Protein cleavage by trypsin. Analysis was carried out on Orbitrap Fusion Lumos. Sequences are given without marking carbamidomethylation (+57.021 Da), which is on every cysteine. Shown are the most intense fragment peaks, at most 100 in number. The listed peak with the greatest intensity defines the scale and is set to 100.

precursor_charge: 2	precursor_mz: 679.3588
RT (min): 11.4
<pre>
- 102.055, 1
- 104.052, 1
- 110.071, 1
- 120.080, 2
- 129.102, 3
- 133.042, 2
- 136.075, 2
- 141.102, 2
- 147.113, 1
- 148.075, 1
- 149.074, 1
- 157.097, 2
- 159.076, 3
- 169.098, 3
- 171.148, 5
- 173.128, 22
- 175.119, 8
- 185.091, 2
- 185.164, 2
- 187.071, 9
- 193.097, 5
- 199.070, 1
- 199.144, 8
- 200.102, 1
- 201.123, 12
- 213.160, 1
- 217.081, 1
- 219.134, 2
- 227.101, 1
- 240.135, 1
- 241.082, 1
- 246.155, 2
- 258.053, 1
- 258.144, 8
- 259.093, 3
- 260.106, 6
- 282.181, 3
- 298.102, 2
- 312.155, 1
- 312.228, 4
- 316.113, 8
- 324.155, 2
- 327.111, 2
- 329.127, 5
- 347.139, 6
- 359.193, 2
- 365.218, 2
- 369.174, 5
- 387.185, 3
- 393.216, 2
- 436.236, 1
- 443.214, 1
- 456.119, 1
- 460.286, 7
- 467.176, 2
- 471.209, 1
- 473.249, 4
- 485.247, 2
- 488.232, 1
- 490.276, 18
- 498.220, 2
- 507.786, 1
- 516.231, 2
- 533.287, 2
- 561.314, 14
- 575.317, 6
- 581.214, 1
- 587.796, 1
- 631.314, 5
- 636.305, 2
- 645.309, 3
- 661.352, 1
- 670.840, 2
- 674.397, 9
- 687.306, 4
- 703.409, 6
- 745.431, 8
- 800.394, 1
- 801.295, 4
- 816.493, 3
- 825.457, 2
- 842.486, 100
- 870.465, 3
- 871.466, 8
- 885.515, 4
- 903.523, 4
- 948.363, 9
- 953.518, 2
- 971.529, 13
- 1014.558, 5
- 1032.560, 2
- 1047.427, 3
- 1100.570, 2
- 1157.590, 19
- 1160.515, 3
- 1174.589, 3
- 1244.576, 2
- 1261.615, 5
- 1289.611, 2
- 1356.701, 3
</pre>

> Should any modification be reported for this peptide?
Nope.

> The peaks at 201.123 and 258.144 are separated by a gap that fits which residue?
For a gap of 57.021, the match is glycine (G), with residue mass 57.021.

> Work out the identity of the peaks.
| m/z | ion |
|---|---|
| 175.119 | y1 |
| 490.276 | y4 |
| 561.314 | y5 |
| 674.397 | y6 |
| 745.431 | y7 |
| 842.486 | y8 |
| 971.529 | y9 |
| 1100.570 | y10 |
| 1157.590 | y11 |
| 201.123 | b2 |
| 258.144 | b3 |
| 387.185 | b4 |
| 516.231 | b5 |
| 473.249 | y4-NH3 |
| 825.457 | y8-NH3 |
| 953.518 | y9-H2O |
| 240.135 | b3-H2O |
| 369.174 | b4-H2O |
| 498.220 | b5-H2O |
| 173.128 | a2 |
| 359.193 | a4 |
| 488.232 | a5 |
| 670.840 | precursor-NH3 2+ |
| 141.102 | PA-CO internal |
| 159.076 | GE-CO internal |
| 169.098 | PA internal |
| 187.071 | GE internal |
| 227.101 | EP internal |
| 241.082 | EE-H2O internal |
| 259.093 | EE internal |
| 282.181 | PAL internal |
| 298.102 | GEE-H2O internal |
| 316.113 | GEE internal |
| 102.055 | imm. E |
| 120.080 | imm. F |

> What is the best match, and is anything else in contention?
SLGEEPALAPAFR - 0.99

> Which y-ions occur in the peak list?
y1, y4, y5, y6, y7, y8, y9, y10 and y11.

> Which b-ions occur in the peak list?
b2, b3, b4 and b5.

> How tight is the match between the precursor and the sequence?
-0.5 ppm, based on a calculated m/z of 679.3592.

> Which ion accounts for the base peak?
m/z: 842.486 | Ion: y8 | Description: the last 8 residues (PALAPAFR), charge 1+